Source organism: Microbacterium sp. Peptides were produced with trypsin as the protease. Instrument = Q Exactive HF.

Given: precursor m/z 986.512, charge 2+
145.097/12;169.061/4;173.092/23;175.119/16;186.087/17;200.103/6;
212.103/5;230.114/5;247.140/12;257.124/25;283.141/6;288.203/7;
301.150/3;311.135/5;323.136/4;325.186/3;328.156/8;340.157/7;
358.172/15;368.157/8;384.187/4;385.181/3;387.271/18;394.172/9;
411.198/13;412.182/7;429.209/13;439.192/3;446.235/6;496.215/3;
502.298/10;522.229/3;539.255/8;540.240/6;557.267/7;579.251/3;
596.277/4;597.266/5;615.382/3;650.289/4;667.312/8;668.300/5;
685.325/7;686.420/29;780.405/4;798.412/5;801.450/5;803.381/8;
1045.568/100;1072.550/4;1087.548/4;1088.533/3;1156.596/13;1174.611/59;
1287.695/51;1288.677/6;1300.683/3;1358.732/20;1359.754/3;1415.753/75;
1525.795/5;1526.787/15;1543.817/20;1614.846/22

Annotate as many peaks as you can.
y1 = 175.119, y2 = 288.203, y3 = 387.271, y4 = 502.298, y5 = 615.382, y6 = 686.420, y7 = 801.450, y9 = 1045.568, y10 = 1174.611, y11 = 1287.695, y12 = 1358.732, y13 = 1415.753, y14 = 1543.817, y15 = 1614.846, b2 = 173.092, b3 = 230.114, b4 = 358.172, b5 = 429.209, b6 = 557.267, b8 = 685.325, b9 = 798.412, y10-H2O = 1156.596, y14-H2O = 1525.795, y14-NH3 = 1526.787, b3-H2O = 212.103, b5-H2O = 411.198, b5-NH3 = 412.182, b6-H2O = 539.255, b6-NH3 = 540.240, b7-H2O = 596.277, b7-NH3 = 597.266, b8-H2O = 667.312, b8-NH3 = 668.300, b9-H2O = 780.405, a2 = 145.097, int GQ = 186.087, int QA = 200.103, int AGQ = 257.124, int GQAQ = 385.181

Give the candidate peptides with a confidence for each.
TAGQAQGAIEPFDAIDVIR (near certain, 99%)

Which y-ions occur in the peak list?
y1, y2, y3, y4, y5, y6, y7, y9, y10, y11, y12, y13, y14 and y15.